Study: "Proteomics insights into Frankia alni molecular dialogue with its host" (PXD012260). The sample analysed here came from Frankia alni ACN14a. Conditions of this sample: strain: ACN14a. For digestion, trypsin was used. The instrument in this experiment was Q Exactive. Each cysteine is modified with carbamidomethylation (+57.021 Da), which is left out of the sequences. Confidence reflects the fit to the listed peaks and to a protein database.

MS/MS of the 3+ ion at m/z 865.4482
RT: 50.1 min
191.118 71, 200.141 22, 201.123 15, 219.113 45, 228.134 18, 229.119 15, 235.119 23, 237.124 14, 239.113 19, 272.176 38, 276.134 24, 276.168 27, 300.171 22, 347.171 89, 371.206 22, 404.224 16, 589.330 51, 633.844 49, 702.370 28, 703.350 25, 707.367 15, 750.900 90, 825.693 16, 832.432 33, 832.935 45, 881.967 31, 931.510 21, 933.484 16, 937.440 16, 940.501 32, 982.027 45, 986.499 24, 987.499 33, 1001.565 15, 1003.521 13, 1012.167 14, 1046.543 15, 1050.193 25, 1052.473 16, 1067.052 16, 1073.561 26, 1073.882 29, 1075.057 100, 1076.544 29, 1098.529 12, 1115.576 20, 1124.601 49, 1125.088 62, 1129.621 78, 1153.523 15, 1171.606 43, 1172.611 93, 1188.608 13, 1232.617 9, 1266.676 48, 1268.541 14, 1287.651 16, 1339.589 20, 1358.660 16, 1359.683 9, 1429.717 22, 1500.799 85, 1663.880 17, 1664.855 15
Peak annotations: 276.168 (y2 +TR) | 589.330 (y5 +AIE) | 1001.565 (y9) | 1129.621 (y11 +GA) | 1266.676 (y12 +H) | 633.844 (y12^2) | 702.370 (y13^2 +H) | 1500.799 (y14 +P) | 750.900 (y14^2) | 1663.880 (y15 +Y) | 881.967 (y16^2 +V) | 931.510 (y17^2 +V) | 982.027 (y18^2 +T) | 1046.543 (y19^2 +E) | 1075.057 (y20^2 +G) | 1124.601 (y21^2 +V) | 1188.608 (y22^2 +Q) | 219.113 (b2 +AF) | 347.171 (b3 +Q) | 832.432 (b8) | 1003.521 (b19^2) | 1115.576 (y21-18^2) | 1076.544 (b10-18) | 191.118 (a2) | 200.141 (int QV-28) | 201.123 (int TV) | 228.134 (int QV) | 229.119 (int ID) | 235.119 (int PH) | 276.134 (int FQ)
Candidate: AFQVGETVVYPHHGAALIDAIETR, very strong
Mods: none; Chemical formula: C117H180N32O35; Calculated monoisotopic mass: 2593.3289 Da; Intensity explained: 59%; Backbone bonds with an ion: 15 of 23; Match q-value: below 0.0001; From protein: CarD-like transcriptional regulator (FRAAL6525, Q0RBN6); Position in protein: 2-25; Observed mass: 2593.323 Da